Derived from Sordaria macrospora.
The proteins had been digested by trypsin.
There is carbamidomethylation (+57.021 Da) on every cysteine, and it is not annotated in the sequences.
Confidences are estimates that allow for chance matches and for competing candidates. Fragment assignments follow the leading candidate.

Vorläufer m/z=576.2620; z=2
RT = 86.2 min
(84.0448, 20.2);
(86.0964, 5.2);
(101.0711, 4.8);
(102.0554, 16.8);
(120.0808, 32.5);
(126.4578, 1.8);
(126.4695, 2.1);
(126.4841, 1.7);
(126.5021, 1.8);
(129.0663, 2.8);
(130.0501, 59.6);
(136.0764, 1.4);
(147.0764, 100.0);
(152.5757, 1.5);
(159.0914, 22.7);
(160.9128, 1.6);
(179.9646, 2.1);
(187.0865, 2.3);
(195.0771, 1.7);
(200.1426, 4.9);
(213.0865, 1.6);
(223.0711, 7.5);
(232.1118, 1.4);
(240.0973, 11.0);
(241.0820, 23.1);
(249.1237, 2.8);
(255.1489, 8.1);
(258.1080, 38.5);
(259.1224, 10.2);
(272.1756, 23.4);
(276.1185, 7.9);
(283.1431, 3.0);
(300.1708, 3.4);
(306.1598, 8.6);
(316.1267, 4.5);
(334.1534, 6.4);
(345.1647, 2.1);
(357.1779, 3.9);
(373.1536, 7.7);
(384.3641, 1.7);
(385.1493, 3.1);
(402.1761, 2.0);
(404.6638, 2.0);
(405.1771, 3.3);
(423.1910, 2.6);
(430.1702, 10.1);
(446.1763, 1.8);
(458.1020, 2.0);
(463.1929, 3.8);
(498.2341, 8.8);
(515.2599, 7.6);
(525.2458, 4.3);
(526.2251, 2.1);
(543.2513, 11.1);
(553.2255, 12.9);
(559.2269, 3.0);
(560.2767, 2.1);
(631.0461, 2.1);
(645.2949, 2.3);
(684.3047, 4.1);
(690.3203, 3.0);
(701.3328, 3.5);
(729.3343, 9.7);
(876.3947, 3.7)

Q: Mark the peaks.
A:
147.0764,y1
276.1185,y2
423.1910,y3
300.1708,b2
543.2513,b5
729.3343,b6
876.3947,b7
129.0663,y1-H2O
130.0501,y1-NH3
258.1080,y2-H2O
405.1771,y3-H2O
525.2458,b5-H2O
272.1756,a2
515.2599,a5
306.1598,internal WF-CO
316.1267,internal EW
334.1534,internal WF
357.1779,internal LGGE
430.1702,internal GGEW
84.0448,E-H2O immonium
86.0964,L/I immonium
101.0711,Q immonium
102.0554,E immonium
120.0808,F immonium
159.0914,W immonium

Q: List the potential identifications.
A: WLGGEWFEQ - almost certain, 99%